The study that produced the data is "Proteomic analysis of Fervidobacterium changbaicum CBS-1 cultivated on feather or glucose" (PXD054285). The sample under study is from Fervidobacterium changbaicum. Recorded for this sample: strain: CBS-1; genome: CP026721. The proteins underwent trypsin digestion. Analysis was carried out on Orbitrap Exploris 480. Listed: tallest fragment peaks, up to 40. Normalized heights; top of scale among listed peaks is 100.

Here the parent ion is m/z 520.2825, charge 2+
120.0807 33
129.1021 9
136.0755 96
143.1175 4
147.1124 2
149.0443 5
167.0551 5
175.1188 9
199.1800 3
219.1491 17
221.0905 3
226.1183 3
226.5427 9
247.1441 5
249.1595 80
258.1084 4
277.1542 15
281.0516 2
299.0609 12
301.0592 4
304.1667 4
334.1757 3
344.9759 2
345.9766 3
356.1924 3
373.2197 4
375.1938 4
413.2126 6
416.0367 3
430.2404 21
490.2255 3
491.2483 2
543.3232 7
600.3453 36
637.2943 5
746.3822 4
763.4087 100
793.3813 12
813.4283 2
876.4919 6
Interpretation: YIYGIGPTR (prob. 0.50) / YLYGIGPTR (prob. 0.50)
These differ only by I and L, which have the same mass.
Observed mass: 1038.550 Da
Ion assignments for the leading candidate: y1 +R at 175.12; y3 +PT at 373.22; y4 +G at 430.24; y5 +I at 543.32; y6 +G at 600.35; y7 +Y at 763.41; y8 +I at 876.49; b2 +YI at 277.15; y3-17 at 356.19; y4-17 at 413.21; b7-18 at 746.38; a2 at 249.16; internal YG at 221.09; internal IYG at 334.18; imm. Y at 136.08